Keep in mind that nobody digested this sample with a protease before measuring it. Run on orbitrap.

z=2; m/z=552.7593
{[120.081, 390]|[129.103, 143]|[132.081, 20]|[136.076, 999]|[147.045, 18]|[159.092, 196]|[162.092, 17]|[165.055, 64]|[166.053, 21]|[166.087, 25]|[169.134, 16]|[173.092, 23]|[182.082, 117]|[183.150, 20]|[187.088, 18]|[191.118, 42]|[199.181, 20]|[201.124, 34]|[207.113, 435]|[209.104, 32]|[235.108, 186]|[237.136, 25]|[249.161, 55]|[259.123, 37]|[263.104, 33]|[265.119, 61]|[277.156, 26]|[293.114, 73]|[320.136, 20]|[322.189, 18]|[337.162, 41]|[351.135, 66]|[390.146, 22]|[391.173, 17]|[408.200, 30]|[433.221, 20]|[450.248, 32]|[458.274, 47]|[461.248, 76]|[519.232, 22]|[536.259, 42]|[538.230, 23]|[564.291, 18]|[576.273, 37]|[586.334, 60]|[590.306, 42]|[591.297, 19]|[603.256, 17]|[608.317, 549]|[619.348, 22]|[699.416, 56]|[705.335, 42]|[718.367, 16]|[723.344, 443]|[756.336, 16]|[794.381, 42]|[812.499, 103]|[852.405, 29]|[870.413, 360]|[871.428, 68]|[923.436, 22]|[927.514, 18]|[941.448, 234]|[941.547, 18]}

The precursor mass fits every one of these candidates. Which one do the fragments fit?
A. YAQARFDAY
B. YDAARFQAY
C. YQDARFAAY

It's A: YAQARFDAY. Tally of matched b and y ions: 7 for A, 4 for B and 4 for C.

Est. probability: 95%
Annotated peaks:
m/z 136.076: imm Y
m/z 207.113: a2
m/z 120.081: imm F
m/z 870.413: y7
m/z 941.448: y8
m/z 235.108: b2
m/z 182.082: y1
m/z 590.306: b5
m/z 263.104: internal FD
m/z 852.405: b7
m/z 923.436: b8